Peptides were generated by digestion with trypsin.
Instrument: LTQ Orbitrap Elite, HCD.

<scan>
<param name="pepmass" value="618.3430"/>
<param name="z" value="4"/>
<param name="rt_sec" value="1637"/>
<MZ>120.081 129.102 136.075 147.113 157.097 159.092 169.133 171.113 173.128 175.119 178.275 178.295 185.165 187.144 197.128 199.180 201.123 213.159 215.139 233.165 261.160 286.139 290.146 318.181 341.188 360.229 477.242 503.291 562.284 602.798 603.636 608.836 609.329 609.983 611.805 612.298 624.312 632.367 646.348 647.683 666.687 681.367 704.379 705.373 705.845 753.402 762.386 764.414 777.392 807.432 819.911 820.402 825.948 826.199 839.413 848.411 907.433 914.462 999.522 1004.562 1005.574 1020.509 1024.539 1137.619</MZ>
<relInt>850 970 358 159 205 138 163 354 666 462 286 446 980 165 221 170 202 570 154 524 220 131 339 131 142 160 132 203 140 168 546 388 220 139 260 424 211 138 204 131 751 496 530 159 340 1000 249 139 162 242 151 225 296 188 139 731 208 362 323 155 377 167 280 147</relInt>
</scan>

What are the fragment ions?
175.12,y1
290.15,y2
646.35,y5
777.39,y6
764.41,y13^2
609.98,y16^3
647.68,y17^3
999.52,y18^2
666.69,y18^3
704.38,y19^3
753.40,y20^3
213.16,b2
360.23,b3
185.17,a2
286.14,GLD internal
318.18,FLG internal
120.08,Imm-F

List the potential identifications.
* LVFLGLDNAGKTTLLHMLKDDR [0.99]